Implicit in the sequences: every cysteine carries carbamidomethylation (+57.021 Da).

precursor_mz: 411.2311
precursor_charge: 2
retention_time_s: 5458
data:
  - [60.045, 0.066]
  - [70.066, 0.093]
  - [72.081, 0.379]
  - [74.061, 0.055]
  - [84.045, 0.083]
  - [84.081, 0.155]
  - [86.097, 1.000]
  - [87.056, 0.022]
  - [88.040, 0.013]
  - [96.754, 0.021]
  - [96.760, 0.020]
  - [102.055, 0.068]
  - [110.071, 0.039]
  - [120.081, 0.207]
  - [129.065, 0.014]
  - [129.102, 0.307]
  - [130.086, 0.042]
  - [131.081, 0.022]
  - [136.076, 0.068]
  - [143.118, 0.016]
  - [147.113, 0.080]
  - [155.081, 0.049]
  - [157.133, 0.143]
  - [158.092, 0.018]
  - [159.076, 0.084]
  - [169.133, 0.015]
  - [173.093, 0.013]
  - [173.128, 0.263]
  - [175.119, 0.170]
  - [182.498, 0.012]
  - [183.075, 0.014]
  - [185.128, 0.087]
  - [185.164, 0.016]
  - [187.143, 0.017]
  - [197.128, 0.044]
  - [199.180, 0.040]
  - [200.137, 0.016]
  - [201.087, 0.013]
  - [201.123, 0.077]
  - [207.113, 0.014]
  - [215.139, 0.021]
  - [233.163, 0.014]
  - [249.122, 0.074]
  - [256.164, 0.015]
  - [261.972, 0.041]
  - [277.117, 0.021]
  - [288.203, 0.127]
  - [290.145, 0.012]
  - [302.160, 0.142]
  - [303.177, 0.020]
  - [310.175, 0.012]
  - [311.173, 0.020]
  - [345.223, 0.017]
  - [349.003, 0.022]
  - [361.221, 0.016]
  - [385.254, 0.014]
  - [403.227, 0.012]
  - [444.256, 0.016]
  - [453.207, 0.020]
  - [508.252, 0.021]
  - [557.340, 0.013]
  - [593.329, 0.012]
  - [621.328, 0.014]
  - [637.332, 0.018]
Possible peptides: {"SLIM(ox)SVR": "90%"}
PTMs: oxidation on M4; Calculated monoisotopic mass: 820.4477 Da; Share of listed intensity explained: 45%; Bonds covered: 4 of 6; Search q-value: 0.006; Protein match: Clathrin heavy chain (TRIADDRAFT_51044, B3SAN9); Residues the ladder does not order: S1-L2, S5-V6
Peak annotations:
a1 60.045
Imm-V 72.081
Imm-L/I 86.097
y1-NH3 158.092
a2 173.128
y1 175.119
b2 201.123
y5 2+ 311.173
y3 361.221
y4-CH4SO 444.256
y4 508.252
y5-CH4SO 557.340
y5 621.328

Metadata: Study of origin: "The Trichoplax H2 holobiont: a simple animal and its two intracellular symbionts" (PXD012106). Species sampled: Trichoplax sp. H2. Recorded for this sample: material: whole animals. The peptides come from proteins digested with trypsin. Mass spectrometer: Q Exactive. Fragmentation method: HCD.